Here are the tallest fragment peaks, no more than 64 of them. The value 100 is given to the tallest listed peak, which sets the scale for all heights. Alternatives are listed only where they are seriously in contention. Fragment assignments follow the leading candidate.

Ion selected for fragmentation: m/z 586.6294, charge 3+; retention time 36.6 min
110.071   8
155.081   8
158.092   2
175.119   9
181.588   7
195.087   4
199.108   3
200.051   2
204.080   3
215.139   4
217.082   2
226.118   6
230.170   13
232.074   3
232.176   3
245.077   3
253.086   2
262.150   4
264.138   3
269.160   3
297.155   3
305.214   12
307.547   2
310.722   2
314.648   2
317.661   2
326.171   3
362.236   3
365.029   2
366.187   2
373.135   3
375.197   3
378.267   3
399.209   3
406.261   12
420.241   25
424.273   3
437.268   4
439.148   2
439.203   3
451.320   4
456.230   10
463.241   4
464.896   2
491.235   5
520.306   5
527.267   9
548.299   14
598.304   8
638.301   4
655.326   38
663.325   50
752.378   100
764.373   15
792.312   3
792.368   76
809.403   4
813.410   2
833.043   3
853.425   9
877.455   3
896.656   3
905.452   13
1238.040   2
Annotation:
mz,ion
175.119,y1 +R
262.150,y2 +S
399.209,y3 +H
456.230,y4 +G
527.267,y5 +A
264.138,y5^2+
598.304,y6 +A
655.326,y7 +G
752.378,y8 +P
853.425,y9 +T
420.241,b1 +[TMTpro]-D
548.299,b2 +Q
663.325,b3 +D
792.368,b4 +E
905.452,b5 +L
158.092,y1-NH3
439.203,y4-NH3
638.301,y7-NH3
520.306,a2
764.373,a4
877.455,a5
155.081,PG internal
195.087,GH internal
199.108,TP internal
215.139,LT internal
217.082,DE-CO internal
226.118,PGA internal
245.077,DE internal
297.155,PGAA internal
373.135,QDE internal
491.235,PGAAGH internal
110.071,imm(H)
305.214,cleaved tag
Proposed peptides:
1. [TMTpro]-DQDELTPGAAGHSR (99%)
PTMs: a TMTpro tag on the N-terminus
Theoretical neutral mass: 1756.8665 Da
Intensity explained: 81%
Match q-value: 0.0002
Source protein: Scaffold attachment factor B2 (Safb2, Q80YR5)
Protein's organism: Mus musculus
Observed mass: 1756.866 Da
Residues whose order the peaks leave open: none

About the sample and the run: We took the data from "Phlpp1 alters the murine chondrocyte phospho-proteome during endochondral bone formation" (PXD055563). The sample was sourced from Mus musculus. Recorded for this sample: material: chondrocytes; extract: total protein (unenriched); fraction: 07. Protease for the digest: trypsin. Source instrument: Orbitrap Fusion Lumos.